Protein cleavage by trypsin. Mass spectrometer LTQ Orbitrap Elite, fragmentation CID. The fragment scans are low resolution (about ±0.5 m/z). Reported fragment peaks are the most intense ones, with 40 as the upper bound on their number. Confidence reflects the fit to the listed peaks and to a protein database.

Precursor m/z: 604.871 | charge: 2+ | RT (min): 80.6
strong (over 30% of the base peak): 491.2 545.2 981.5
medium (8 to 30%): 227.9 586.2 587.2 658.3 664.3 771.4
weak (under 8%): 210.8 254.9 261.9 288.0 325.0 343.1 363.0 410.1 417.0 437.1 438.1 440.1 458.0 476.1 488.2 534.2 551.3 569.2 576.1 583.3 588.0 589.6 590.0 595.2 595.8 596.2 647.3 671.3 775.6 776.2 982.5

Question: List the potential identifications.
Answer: LNPILLGAELR (confidence 0.99)

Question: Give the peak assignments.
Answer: 288.0: y(2) +LR | 417.0: y(3) +E | 488.2: y(4) +A | 545.2: y(5) +G | 658.3: y(6) +L | 771.4: y(7) +L | 981.5: y(9) +PI | 491.2: y(9)²⁺ | 227.9: b(2) +LN | 325.0: b(3) +P | 438.1: b(4) +I | 551.3: b(5) +L | 664.3: b(6) +L | 534.2: b(5)-NH3 | 647.3: b(6)-NH3 | 410.1: a(4) | 595.8: prec-H2O²⁺ | 982.5: y(9) iso1

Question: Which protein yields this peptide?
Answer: LacI family transcriptional regulator (GGI64_005026, A0A7Z0J0P0, Rhizobium leguminosarum), residues 185 to 195 (other genes whose proteins hold it: 6).